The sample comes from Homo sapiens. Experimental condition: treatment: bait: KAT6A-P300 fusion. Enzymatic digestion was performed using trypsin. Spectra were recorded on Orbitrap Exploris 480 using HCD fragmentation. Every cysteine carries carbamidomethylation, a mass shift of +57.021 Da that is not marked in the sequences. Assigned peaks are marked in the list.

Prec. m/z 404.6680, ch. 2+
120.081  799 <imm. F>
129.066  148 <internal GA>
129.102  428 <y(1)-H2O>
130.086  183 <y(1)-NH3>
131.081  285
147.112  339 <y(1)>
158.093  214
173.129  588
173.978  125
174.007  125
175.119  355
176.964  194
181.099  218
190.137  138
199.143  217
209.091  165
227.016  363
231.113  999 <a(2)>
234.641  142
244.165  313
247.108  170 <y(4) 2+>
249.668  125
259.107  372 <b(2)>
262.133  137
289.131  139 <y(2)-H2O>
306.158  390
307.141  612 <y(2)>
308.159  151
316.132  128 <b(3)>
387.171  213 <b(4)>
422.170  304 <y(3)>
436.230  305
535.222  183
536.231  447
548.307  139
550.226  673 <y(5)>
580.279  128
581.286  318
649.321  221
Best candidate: (-18.01)-EFGADCK
Confidence in the match: likely, 75%
Other contenders: none
Precursor neutral mass: 807.321 Da